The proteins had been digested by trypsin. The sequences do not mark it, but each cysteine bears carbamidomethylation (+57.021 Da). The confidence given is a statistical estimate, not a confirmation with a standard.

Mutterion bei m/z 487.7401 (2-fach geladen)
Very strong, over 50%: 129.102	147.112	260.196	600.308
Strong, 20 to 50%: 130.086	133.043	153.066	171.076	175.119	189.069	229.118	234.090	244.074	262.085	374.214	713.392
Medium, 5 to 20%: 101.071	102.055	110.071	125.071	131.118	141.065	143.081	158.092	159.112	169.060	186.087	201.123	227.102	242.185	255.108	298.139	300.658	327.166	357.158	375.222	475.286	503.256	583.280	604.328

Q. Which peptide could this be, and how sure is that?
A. CTLPEAQR
Probability correct: 0.99

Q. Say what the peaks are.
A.
600.308: y5
244.074: b2-H2O
175.119: y1
234.090: a2
133.043: a1
713.392: y6
262.085: b2
374.214: y3
300.658: y5++
503.256: y4
101.071: imm Q
227.102: PE internal
357.158: b3-H2O
158.092: y1-NH3
583.280: y5-NH3
298.139: PEA internal
102.055: imm E

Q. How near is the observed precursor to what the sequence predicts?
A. Calculation gives m/z 487.7398, hence an error of +0.5 ppm.

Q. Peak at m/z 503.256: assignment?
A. The peak at m/z 503.256 is the ion y4, which here means the last 4 residues (EAQR), charge 1+.